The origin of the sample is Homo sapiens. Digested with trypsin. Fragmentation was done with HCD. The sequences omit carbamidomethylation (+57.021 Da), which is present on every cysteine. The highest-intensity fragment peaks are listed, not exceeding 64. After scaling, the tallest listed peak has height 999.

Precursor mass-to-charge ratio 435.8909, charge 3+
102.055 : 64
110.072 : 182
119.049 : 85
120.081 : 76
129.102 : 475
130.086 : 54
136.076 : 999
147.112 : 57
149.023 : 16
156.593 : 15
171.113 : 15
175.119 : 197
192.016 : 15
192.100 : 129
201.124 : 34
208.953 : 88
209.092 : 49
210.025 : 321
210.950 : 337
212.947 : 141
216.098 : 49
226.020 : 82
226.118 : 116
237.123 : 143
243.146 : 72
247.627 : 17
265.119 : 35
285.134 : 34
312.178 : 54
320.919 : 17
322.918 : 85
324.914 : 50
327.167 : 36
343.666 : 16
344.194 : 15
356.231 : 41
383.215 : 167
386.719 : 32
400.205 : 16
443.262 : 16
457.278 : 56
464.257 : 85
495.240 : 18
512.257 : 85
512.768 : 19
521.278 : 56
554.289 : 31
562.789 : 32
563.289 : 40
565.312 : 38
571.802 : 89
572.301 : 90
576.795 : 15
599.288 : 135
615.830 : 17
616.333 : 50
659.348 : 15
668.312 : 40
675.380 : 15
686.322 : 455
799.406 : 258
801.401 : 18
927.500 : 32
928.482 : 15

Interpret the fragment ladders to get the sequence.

Precursor m/z 435.8909 at 3+ works out to 1304.651 Da neutral mass.

Beginning at water plus a proton (19.018), read the y ions from the C-terminus:
y1 175.119: +156.101 = R
y2 312.178: +137.059 = H
y3 383.215: +71.037 = A
y4 512.257: +129.042 = E
y5 599.288: +87.031 = S
y6 686.322: +87.034 = S
y7 799.406: +113.084 = L/I
y8 927.500: +128.094 = K
Whole peptide (MH+) minus the last y ion: 378.16 = a gap, not read here

So far the sequence reads (378.16 Da)KLSSEAHR, with masses in place of the unread parts. Any L could be I.

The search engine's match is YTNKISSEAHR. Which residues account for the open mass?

378.16: YTN, 378.154 by calculation
Calculated mass 1304.647 Da; observed 1304.651 Da.

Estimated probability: 0.99
Matched peaks: {"y1 +R": 175.12, "y2 +H": 312.18, "y2++": 156.59, "y3 +A": 383.22, "y4 +E": 512.26, "y5 +S": 599.29, "y6 +S": 686.32, "y6++": 343.67, "y7 +I": 799.41, "y7++": 400.21, "y8 +K": 927.50, "y8++": 464.26, "y9++ +N": 521.28, "y10++ +T": 571.80, "b2 +YT": 265.12, "y4-H2O++": 247.63, "y6-H2O": 668.31, "y9-NH3++": 512.77, "y10-H2O++": 562.79, "y10-NH3++": 563.29, "a2": 237.12, "int(IS)": 201.12, "int(TN)": 216.10, "int(NK)": 243.15, "int(TNK)": 344.19, "int(NKI)": 356.23, "int(NKIS)": 443.26, "int(TNKI)": 457.28, "imm E": 102.06, "imm H": 110.07, "imm Y": 136.08, "y10++ iso1": 572.30}